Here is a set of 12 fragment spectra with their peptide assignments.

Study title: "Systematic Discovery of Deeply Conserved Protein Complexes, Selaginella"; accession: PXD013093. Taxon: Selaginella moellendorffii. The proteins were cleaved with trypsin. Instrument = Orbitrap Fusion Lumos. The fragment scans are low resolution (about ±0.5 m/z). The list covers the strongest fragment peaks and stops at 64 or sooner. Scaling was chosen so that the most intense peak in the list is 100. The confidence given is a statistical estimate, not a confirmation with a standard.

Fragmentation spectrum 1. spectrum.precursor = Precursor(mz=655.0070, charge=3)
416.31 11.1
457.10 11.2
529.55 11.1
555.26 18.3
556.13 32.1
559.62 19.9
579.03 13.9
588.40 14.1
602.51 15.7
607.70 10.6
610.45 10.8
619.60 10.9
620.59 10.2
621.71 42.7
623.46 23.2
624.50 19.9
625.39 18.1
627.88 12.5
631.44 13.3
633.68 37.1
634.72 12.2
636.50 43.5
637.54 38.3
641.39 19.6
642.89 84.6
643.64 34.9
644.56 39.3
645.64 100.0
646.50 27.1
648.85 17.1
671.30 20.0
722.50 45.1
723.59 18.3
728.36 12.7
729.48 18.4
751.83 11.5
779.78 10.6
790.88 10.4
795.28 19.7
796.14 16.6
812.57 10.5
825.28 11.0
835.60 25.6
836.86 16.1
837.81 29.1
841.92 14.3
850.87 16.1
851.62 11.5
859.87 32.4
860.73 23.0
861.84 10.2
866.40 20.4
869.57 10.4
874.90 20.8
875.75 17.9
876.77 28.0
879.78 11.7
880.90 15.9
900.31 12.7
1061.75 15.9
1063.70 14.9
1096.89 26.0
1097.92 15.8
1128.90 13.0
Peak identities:
623.46	y5
722.50	y6 +V
835.60	y7 +I
457.10	b9 2+
621.71	b12 2+ +SEI
671.30	b13 2+ +V
610.45	b6-H2O
556.13	b11-H2O 2+
723.59	y6 iso1
Potential peptides:
1) TIIQATNVASEIVDTMEK (90%)

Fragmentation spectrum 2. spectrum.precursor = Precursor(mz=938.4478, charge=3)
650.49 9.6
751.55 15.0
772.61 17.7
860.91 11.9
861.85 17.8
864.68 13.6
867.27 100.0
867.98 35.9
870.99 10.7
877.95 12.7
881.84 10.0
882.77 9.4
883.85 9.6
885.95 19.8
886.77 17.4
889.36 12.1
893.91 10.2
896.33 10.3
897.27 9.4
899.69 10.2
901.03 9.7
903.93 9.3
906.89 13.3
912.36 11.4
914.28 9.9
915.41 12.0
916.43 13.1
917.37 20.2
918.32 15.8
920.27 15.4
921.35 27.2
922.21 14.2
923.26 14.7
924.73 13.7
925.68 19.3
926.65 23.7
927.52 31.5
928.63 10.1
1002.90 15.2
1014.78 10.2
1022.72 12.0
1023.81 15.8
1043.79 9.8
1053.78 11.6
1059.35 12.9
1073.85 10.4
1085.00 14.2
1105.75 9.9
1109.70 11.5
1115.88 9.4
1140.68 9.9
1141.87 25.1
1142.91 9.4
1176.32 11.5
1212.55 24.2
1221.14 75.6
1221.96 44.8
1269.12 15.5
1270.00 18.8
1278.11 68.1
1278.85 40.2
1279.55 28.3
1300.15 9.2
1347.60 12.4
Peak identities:
650.49	y5
1109.70	y10
1278.11	y23 2+
896.33	b16 2+
Potential peptides:
1) MQNPILLIHGEDDNNSGTLTMQSER (95%)

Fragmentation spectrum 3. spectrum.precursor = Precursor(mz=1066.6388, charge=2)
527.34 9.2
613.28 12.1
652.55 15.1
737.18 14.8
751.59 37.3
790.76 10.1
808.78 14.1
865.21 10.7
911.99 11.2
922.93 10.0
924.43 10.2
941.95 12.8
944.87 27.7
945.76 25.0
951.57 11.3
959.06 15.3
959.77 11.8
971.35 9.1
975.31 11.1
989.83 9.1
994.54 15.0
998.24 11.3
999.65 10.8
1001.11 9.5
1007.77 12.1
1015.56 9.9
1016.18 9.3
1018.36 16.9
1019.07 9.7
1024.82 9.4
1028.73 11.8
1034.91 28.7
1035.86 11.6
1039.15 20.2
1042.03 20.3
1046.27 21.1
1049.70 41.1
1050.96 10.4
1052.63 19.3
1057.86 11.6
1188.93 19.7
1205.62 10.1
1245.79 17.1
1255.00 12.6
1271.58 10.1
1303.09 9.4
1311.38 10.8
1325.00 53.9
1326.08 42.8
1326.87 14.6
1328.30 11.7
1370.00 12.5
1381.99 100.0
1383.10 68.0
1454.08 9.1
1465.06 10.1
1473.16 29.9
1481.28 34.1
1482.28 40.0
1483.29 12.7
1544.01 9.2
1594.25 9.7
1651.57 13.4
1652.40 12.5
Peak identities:
1325.00	y13
1381.99	y14 +G
1481.28	y15 +V
1594.25	y16 +I
652.55	b7
751.59	b8 +V
808.78	b9 +G
1188.93	b13
1245.79	b14 +G
1303.09	b15 +G
790.76	b9-H2O
944.87	y9 or b11-H2O
1326.08	y13 iso1
1383.10	y14 iso1
Potential peptides:
1) TPLAVGIVGPGLIGGTLLDQLK (90%)

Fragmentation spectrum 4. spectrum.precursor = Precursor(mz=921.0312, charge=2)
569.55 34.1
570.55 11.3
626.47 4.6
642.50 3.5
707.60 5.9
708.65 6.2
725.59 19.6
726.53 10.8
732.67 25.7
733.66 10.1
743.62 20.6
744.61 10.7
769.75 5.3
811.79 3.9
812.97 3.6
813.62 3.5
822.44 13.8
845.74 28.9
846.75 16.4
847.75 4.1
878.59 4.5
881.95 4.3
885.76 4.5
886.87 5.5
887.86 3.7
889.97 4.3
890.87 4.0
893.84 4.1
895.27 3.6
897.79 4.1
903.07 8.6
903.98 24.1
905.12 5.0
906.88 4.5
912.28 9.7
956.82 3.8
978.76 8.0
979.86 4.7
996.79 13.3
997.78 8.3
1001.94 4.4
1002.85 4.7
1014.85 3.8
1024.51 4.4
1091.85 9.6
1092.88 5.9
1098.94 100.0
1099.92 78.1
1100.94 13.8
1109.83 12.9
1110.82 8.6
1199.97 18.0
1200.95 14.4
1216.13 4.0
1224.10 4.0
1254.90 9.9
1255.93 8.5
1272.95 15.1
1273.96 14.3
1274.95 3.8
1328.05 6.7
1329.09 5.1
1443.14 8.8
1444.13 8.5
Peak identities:
569.55	y5
732.67	y6 +Y
845.74	y7 +L
1001.94	y9 +GV
1098.94	y10 +P
1199.97	y11 +T
1328.05	y12 +Q
1443.14	y13 +D
822.44	y15 2+ +TV
642.50	b6
743.62	b7 +T
897.79	b9 +PG
996.79	b10 +V
1109.83	b11 +L
1272.95	b12 +Y
725.59	b7-H2O
978.76	b10-H2O
1091.85	b11-H2O
1254.90	b12-H2O
912.28	prec-H2O 2+
570.55	y5 iso1
733.66	y6 iso1
744.61	b7 iso1
846.75	y7 iso1
997.78	b10 iso1
1099.92	y10 iso1
1110.82	b11 iso1
1200.95	y11 iso1
1255.93	b12-H2O iso1
1273.96	b12 iso1
1329.09	y12 iso1
1444.13	y13 iso1
Potential peptides:
1) VVTVDQTPGVLYPVVVR (99%)

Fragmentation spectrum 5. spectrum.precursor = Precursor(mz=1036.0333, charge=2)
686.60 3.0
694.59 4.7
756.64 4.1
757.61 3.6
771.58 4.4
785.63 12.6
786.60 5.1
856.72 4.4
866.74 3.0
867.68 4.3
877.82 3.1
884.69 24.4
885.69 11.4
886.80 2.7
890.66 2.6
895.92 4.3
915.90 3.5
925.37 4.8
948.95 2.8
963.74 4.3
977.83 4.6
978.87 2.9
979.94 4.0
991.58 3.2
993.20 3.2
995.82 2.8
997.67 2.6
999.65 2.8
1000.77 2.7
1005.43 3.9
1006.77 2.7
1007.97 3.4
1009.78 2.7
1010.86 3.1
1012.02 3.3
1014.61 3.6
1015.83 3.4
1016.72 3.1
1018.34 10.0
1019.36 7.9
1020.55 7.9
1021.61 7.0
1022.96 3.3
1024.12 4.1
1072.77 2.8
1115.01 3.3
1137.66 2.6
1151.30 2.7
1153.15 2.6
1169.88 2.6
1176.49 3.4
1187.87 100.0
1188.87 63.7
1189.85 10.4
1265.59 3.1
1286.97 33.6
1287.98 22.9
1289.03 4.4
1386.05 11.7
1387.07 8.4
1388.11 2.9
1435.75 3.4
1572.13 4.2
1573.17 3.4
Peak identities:
890.66	y8
1187.87	y11 +PLS
1286.97	y12 +V
1386.05	y13 +V
1572.13	y14 +W
785.63	b6
884.69	b7 +V
1072.77	y10-H2O
1169.88	y11-H2O
866.74	b7-H2O
867.68	b7-NH3
963.74	b8-H2O
856.72	a7
885.69	b7 iso1
1188.87	y11 iso1
1287.98	y12 iso1
1387.07	y13 iso1
1573.17	y14 iso1
Potential peptides:
1) IQEEWVVPLSSVEDIAEK (90%)

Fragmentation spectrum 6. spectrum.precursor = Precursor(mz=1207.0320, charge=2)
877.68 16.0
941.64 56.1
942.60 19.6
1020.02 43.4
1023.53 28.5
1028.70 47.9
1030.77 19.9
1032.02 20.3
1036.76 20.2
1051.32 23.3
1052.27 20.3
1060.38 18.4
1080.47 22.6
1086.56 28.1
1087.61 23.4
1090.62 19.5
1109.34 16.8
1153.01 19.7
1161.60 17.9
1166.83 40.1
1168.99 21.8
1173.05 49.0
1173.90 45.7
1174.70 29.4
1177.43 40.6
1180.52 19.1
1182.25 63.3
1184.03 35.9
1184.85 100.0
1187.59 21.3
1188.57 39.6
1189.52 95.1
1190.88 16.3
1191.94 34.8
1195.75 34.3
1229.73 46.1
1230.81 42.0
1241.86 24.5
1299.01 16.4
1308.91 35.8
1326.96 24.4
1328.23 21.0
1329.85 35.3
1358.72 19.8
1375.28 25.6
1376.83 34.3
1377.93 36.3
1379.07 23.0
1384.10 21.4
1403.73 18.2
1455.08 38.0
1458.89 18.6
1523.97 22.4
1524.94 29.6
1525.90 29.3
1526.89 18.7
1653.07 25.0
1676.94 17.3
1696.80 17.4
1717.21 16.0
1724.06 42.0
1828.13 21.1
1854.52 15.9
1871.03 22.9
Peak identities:
941.64	y9
1028.70	y10 +S
1229.73	y13 +GGS
1376.83	y14 +F
1523.97	y15 +F
1724.06	y17 +AE
1871.03	y18 +F
1184.85	b10
1241.86	b11 +G
942.60	y9 iso1
1230.81	y13 iso1
1377.93	y14 iso1
Potential peptides:
1) NAEDIFAEFFGGSSPFGM[Oxidation]GGFGR (99%)

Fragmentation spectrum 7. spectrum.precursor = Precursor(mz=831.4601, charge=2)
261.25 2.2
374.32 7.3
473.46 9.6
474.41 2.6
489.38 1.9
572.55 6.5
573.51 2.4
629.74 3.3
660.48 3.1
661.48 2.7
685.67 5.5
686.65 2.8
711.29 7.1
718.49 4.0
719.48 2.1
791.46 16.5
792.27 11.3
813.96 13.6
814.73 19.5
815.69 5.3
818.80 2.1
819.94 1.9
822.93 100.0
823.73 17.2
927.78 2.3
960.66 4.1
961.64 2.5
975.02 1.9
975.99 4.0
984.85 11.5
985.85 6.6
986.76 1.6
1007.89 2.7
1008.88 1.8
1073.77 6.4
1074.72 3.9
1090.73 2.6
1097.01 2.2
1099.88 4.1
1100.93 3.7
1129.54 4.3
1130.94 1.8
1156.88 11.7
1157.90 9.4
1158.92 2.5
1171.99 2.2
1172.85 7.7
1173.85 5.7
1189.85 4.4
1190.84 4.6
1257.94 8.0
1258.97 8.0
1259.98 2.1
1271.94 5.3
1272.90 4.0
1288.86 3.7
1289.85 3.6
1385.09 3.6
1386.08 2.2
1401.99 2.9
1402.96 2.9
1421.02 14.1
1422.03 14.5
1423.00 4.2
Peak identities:
261.25	y2 +NK
374.32	y3 +I
473.46	y4 +V
572.55	y5 +V
685.67	y6 +I
814.73	y7 +E
927.78	y8 +L
984.85	y9 +G
1099.88	y10 +D
1156.88	y11 +G
1257.94	y12 +T
629.74	y12 2+
1421.02	y13 +Y
711.29	y13 2+
1090.73	b10
1189.85	b11 +V
1288.86	b12 +V
1401.99	b13 +I
489.38	b4-NH3
660.48	b6-H2O
718.49	b7-NH3
960.66	b9-NH3
1073.77	b10-NH3
1172.85	b11-NH3
1271.94	b12-NH3
822.93	prec-H2O 2+
474.41	y4 iso1
573.51	y5 iso1
686.65	y6 iso1
719.48	b7-NH3 iso1
815.69	y7 iso1
961.64	b9-NH3 iso1
985.85	y9 iso1
1074.72	b10-NH3 iso1
1157.90	y11 iso1
1173.85	b11-NH3 iso1
1258.97	y12 iso1
1272.90	b12-NH3 iso1
1289.85	b12 iso1
1422.03	y13 iso1
Potential peptides:
1) QIYTGDGLEIVVINK (99%)

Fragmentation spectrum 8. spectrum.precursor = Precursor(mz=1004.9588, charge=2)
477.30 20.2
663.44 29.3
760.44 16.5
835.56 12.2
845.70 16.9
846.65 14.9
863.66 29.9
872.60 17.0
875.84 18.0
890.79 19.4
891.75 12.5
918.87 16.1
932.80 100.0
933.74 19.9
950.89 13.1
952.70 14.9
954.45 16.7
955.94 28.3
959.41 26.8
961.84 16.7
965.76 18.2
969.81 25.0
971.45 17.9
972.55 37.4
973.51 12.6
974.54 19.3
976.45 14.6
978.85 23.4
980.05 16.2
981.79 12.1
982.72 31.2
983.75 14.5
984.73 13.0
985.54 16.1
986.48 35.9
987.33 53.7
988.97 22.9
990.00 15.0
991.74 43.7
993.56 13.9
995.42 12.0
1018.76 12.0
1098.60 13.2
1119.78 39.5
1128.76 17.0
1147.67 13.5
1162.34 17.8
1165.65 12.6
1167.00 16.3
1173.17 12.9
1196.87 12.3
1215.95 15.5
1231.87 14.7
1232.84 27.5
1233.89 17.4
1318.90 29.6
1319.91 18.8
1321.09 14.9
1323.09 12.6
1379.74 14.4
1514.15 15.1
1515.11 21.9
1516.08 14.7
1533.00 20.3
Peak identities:
477.30	y4
663.44	y6 +GE
863.66	y8 +SL
991.74	y9 +Q
1119.78	y10 +Q
1232.84	y11 +L
1379.74	y12 +F
890.79	b7
1018.76	b8 +Q
1533.00	b13
760.44	b6-NH3
872.60	b7-H2O
1128.76	b9-H2O
891.75	b7 iso1
Potential peptides:
1) EDEQQFLQQSLGESQDK (99%)

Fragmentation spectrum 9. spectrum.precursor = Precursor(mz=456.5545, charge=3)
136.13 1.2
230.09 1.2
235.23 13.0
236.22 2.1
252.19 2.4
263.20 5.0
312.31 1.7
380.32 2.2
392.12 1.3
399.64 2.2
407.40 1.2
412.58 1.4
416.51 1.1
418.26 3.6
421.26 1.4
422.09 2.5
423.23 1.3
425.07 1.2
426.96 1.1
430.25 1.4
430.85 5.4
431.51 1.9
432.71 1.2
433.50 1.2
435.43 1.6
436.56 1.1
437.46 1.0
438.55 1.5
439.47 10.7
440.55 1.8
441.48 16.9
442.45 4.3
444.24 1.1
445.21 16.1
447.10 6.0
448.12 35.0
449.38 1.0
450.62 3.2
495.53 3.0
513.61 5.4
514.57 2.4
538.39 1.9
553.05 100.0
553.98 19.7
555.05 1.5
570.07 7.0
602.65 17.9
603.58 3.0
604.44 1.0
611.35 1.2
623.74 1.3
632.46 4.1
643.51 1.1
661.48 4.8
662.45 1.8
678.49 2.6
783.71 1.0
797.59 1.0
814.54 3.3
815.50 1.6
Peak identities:
441.48	y3 +EHR
445.21	y7 2+
513.61	y8 2+ +H
570.07	y9 2+ +L
814.54	b7
442.45	y3 iso1
815.50	b7 iso1
Potential peptides:
1) DNLHYNGIEHR (98%)

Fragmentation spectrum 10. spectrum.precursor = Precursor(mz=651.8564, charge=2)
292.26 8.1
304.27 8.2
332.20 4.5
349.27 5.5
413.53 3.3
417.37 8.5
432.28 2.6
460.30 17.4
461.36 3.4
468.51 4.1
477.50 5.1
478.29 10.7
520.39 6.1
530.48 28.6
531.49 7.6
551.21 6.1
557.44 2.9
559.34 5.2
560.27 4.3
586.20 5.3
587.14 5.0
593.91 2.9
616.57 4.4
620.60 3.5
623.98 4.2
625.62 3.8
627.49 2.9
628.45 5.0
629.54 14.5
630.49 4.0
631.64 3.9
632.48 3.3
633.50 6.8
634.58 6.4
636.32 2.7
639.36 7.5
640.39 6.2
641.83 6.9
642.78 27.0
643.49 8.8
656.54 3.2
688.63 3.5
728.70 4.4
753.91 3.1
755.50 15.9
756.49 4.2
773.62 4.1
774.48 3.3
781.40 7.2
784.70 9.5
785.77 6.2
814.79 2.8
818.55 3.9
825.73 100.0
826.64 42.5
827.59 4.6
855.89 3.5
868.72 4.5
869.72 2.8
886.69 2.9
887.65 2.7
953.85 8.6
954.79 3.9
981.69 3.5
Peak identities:
304.27	y2 +ER
417.37	y3 +I
530.48	y4 +L
629.54	y5 +V
825.73	y7 +PV
953.85	y8 +Q
478.29	b4
773.62	b7 +PVV
886.69	b8 +L
332.20	b3-H2O
460.30	b4-H2O
557.44	b5-H2O
755.50	b7-H2O
981.69	b9-H2O
642.78	prec-H2O 2+
531.49	y4 iso1
630.49	y5 iso1
826.64	y7 iso1
954.79	y8 iso1
Potential peptides:
1) EGYQPVVLIER (99%)

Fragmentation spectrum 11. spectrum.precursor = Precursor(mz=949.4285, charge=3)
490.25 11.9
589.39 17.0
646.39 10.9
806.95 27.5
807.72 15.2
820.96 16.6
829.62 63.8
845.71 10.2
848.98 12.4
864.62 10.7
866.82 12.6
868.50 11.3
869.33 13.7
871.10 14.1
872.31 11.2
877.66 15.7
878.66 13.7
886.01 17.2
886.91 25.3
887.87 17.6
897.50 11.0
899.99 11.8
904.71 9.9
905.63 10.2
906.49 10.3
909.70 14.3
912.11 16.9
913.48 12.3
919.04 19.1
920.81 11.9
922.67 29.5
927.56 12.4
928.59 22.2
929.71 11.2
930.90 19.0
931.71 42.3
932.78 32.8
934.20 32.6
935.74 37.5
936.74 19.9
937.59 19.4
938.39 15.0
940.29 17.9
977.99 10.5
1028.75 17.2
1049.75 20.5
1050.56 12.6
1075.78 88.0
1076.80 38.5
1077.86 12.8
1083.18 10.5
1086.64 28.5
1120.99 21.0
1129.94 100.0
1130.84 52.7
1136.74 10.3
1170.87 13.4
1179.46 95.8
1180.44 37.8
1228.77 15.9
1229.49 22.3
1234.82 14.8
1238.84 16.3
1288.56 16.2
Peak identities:
1075.78	y9
806.95	y13 2+
871.10	y14 2+ +K
1028.75	y18 2+
1129.94	y20 2+ +SD
1179.46	y21 2+ +V
1228.77	y22 2+ +V
490.25	b5
589.39	b6 +V
1076.80	y9 iso1
Potential peptides:
1) DGAM[Oxidation]VVSDNGGSKPNYYPNSYDNLPR (90%)

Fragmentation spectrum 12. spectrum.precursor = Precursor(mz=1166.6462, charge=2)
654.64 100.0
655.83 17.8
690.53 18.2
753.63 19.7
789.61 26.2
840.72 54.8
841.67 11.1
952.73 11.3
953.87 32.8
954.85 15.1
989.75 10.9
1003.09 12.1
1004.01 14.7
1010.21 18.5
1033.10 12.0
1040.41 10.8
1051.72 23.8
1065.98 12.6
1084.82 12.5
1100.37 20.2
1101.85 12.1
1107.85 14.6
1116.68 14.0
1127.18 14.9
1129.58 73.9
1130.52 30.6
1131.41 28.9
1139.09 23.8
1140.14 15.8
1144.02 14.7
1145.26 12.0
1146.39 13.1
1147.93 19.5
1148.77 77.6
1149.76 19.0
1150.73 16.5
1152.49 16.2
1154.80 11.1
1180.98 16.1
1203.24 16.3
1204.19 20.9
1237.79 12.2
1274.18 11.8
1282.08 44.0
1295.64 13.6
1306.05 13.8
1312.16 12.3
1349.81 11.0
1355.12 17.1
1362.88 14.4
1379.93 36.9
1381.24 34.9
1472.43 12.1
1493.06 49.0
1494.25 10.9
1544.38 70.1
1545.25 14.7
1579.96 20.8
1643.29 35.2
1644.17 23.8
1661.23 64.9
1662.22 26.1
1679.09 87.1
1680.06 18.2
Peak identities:
654.64	y6
753.63	y7 +V
840.72	y8 +S
953.87	y9 +L
1180.98	y11 +NL
1282.08	y12 +T
1381.24	y13 +V
1544.38	y14 +Y
1643.29	y15 +V
690.53	b7
789.61	b8 +V
952.73	b9 +Y
1051.72	b10 +V
1379.93	b13 +TNL
1493.06	b14 +L
1579.96	b15 +S
1679.09	b16 +V
1362.88	b13-NH3
655.83	y6 iso1
841.67	y8 iso1
954.85	y9 iso1
1494.25	b14 iso1
1545.25	y14 iso1
1644.17	y15 iso1
1680.06	b16 iso1
Potential peptides:
1) DM[Oxidation]EGAAVVYVTNLLSVPAILLK (90%)